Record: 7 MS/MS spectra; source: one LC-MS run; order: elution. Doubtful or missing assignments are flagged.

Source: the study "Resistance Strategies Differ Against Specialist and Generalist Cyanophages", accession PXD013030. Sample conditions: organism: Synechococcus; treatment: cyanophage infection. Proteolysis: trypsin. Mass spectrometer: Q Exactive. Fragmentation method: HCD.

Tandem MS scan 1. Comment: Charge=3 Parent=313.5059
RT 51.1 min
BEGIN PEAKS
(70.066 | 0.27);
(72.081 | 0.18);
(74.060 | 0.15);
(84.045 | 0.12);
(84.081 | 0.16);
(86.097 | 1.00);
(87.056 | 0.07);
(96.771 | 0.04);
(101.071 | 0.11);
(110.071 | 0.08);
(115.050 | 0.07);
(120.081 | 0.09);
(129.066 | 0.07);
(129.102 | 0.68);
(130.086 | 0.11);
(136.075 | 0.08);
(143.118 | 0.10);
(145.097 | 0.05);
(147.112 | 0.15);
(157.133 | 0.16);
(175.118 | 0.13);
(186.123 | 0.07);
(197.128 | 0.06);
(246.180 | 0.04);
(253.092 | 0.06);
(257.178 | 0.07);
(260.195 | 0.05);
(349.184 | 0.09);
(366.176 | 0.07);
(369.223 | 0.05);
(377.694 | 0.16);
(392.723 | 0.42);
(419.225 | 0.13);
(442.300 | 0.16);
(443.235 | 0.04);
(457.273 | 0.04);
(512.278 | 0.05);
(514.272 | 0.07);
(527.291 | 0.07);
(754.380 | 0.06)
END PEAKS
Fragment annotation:
mz,ion
74.060,y_1++
84.045,imm. Q-NH3
84.081,imm. K-NH3
86.097,imm. L/I
101.071,imm. Q
110.071,imm. H
129.102,y_1-H2O+
130.086,y_1-NH3+
147.112,y_1+
157.133,a_2+
260.195,y_2+
349.184,y_6++
366.176,internal DHL
377.694,y_7++
512.278,y_4+
754.380,y_7+
Best candidate: LAGGQDHLK (0.99)
Molecular formula: C40H67N13O13 | Explained intensity: 57%

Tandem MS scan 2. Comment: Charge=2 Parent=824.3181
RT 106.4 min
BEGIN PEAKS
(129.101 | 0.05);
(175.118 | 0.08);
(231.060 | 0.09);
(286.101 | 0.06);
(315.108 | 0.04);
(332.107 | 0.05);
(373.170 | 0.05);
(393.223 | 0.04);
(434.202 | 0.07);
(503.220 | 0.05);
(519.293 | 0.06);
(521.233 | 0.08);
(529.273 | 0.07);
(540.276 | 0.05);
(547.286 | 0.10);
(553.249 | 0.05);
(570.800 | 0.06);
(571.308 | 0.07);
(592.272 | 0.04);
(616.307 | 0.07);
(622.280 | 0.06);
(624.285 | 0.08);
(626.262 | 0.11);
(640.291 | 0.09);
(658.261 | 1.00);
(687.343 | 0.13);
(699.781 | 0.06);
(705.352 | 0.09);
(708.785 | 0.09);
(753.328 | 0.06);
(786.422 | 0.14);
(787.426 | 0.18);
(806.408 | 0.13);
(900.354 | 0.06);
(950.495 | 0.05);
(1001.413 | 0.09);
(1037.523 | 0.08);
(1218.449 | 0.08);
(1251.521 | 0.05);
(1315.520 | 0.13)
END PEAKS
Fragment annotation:
mz,ion
175.118,y_1+
231.060,b_2+
315.108,internal PGC(+57.02)
332.107,b_3+
393.223,y_3+
553.249,y_4+
624.285,y_5+
626.262,y_11-CH4SO++
658.261,y_11++
699.781,y_12-H2O++
708.785,y_12++
753.328,y_6+
900.354,y_7+
1001.413,y_8+
1218.449,y_10+
1251.521,y_11-CH4SO+
1315.520,y_11+
Best candidate: DDTPGC(+57.02)TM(+15.99)EAC(+57.02)AFR with an M+1 precursor (0.99)
Molecular formula: C64H99N19O26S3 | Explained intensity: 54%

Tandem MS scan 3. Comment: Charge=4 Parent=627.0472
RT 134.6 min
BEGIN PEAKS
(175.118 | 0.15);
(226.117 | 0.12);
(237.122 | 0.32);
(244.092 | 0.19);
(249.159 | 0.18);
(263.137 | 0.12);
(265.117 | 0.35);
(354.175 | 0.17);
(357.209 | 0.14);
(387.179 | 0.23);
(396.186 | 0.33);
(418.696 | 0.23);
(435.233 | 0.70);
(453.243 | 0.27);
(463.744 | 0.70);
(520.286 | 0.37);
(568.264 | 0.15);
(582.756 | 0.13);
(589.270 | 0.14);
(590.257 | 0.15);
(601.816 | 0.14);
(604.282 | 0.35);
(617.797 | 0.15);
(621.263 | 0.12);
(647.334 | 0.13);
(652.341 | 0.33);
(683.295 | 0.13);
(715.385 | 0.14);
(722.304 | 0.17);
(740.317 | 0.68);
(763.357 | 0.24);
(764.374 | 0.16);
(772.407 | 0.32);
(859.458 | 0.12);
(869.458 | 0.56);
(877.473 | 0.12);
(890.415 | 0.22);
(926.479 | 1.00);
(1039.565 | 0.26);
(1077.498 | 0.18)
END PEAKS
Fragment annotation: no ion series assigned
Best candidate: no confident match

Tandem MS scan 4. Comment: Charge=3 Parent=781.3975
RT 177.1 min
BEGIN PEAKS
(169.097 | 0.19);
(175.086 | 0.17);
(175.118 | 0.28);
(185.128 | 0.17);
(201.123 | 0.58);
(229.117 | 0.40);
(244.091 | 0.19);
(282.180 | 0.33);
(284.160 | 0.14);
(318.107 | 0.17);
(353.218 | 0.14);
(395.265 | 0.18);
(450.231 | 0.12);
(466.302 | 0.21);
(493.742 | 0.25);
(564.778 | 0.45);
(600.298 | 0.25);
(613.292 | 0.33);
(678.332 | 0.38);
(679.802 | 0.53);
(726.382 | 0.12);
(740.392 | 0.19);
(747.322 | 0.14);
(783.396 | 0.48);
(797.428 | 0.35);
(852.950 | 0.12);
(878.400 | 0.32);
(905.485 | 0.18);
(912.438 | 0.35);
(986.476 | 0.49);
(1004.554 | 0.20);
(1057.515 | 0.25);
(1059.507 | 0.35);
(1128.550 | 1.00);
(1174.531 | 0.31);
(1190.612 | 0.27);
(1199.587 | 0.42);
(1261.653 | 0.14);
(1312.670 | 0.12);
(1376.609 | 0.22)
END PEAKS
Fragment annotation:
mz,ion
175.118,y_1+
201.123,a_2+
229.117,b_2+
282.180,internal PAL
450.231,y_7-H2O++
564.778,y_10++
600.298,y_11++
740.392,y_14-NH3++
747.322,b_6+
797.428,y_15++
1128.550,y_10+
1199.587,y_11+
1312.670,y_12+
Best candidate: DLFDQQPALIAPGGNAYTHRR with an M+2 precursor (0.90)
Molecular formula: C103H158N32O31 | Explained intensity: 40%

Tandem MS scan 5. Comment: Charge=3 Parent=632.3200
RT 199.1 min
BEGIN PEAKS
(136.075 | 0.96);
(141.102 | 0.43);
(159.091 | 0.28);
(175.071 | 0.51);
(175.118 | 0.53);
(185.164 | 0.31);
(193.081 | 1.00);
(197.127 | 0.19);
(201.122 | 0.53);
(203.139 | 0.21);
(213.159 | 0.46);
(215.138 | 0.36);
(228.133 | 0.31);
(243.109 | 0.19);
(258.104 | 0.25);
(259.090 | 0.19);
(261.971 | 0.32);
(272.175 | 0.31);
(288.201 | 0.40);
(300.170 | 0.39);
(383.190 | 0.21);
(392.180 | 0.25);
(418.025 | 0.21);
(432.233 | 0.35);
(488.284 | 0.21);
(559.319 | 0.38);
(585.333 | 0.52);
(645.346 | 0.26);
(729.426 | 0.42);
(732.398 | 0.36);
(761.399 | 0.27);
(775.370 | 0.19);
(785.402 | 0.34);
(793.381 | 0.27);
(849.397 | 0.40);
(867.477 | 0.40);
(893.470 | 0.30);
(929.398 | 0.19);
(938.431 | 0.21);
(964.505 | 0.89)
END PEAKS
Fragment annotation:
mz,ion
159.091,imm. W
175.118,y_1+
228.133,b_2+
432.233,y_3+
645.346,y_5+
785.402,y_7-CH4SO+
849.397,y_7+
Best candidate: VQTPWFGAGVGM(+15.99)NVAWR with an M+3 precursor (0.70) / other (0.30)

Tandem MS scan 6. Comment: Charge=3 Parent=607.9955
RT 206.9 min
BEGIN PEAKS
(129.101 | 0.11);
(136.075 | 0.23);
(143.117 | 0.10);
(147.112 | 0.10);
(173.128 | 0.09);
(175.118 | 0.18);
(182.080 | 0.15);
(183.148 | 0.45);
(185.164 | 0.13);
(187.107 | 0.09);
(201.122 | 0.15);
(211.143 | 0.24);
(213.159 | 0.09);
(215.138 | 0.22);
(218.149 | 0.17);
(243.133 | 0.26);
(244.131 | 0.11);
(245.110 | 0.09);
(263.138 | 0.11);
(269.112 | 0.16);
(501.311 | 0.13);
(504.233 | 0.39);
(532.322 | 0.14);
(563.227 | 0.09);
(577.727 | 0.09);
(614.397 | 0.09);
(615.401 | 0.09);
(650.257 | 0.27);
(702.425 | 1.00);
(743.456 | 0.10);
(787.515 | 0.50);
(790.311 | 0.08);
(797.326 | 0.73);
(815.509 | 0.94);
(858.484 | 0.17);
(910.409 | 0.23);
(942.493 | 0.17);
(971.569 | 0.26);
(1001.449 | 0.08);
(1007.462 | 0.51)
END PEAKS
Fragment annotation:
mz,ion
129.101,y_1-H2O+
136.075,imm. Y
147.112,y_1+
183.148,internal LP-CO
185.164,internal IV-CO
201.122,y_2-NH3+
211.143,internal LP
213.159,internal IV
218.149,y_2+
263.138,internal VY
504.233,y_9++
532.322,b_4+
563.227,y_5+
650.257,y_6+
702.425,b_6+
787.515,a_7+
797.326,y_7+
815.509,b_7+
910.409,y_8+
1007.462,y_9+
Best candidate: RIVYLGLPLFSDDDAK (0.99)
Molecular formula: C84H132N20O25 | Explained intensity: 71%

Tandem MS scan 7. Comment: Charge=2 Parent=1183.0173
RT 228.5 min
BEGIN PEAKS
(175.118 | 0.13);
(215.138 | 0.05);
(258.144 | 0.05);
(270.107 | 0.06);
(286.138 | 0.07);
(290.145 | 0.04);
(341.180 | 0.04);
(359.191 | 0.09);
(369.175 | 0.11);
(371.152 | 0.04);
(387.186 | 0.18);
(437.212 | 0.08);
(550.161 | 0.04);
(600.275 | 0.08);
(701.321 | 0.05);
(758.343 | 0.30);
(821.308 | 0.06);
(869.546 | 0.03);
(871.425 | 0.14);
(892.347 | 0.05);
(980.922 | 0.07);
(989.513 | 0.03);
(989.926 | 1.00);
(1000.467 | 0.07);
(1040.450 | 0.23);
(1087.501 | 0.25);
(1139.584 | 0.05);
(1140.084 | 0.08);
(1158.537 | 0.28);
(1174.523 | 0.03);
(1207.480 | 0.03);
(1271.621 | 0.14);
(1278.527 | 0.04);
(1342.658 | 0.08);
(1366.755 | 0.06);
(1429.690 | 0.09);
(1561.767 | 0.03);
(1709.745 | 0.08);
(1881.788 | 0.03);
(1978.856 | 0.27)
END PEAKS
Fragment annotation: no ion series assigned
Best candidate: none found